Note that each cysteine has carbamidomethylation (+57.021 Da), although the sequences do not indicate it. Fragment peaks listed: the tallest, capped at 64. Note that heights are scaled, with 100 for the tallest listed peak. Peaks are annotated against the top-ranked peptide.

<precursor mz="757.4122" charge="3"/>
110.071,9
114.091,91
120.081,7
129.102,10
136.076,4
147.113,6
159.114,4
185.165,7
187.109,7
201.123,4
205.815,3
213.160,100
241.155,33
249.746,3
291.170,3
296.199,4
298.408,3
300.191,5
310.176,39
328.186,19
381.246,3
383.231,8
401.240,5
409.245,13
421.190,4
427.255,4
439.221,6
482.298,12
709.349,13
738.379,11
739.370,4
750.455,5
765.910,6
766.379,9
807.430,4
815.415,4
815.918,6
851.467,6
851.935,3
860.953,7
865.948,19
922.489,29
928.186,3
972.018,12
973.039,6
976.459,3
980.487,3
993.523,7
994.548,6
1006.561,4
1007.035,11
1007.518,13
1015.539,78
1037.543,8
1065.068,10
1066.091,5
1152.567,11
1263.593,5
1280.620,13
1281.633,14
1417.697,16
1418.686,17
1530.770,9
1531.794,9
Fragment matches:
y1 147.113
y2 310.176
y3 439.221
y6 738.379
y7 851.467
y8 1037.543
y9 1152.567
y10 1280.620
y11 1417.697
y11++ 709.349
y12 1530.770
y13++ 815.415
y14++ 865.948
y15++ 922.489
y16++ 972.018
y17++ 1015.539
y18++ 1065.068
b2 241.155
b3 328.186
b4 427.255
y1-H2O 129.102
y10-NH3 1263.593
y17-NH3++ 1007.035
b4-H2O 409.245
a1 114.091
a2 213.160
a3 300.191
internal-VS-CO 159.114
internal-VS 187.109
internal-TV 201.123
internal-SVLT 401.240
Imm-H 110.071
Imm-Y 136.076
y13++ isotope 815.918
y10 isotope 1281.633
Matches:
* (+42.01)-VVSVLTVLHQDWLNGKEYK	99%
Formula: C105H164N26O30
Theoretical neutral mass: 2269.2107 Da
Bond coverage: 16 of 18
Measured neutral mass: 2269.215 Da

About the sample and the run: The sample analysed here came from Homo sapiens. The sample was digested using trypsin. How were the ions fragmented? By HCD.